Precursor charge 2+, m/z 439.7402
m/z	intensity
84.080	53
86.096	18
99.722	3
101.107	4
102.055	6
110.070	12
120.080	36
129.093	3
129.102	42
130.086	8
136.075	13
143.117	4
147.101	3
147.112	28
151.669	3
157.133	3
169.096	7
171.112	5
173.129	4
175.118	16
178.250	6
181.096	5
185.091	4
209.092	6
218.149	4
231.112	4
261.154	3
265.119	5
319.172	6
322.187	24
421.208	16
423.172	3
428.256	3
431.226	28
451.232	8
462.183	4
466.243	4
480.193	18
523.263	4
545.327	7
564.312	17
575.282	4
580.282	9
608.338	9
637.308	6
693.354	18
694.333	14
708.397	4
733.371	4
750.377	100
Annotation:
84.080,K-NH3 immonium
86.096,L/I immonium
101.107,a1+
102.055,E immonium
120.080,F immonium
169.096,b2-NH3+
175.118,y1+
322.187,y2+
428.256,b4+
431.226,precursor-NH3++
451.232,y3+
564.312,y4+
693.354,y5+
750.377,y6+
Assignment: KGELEFR (99%)
PTMs: none
Error: +0.1 ppm
Explained intensity: 54%
Bond coverage: 6 of 6
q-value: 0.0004
Precursor neutral mass: 877.466 Da
Order not shown by the fragments: none

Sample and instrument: Experimental condition: organism: Saccharomyces cerevisiae. The proteins underwent trypsin digestion. Fragment ions were generated by HCD.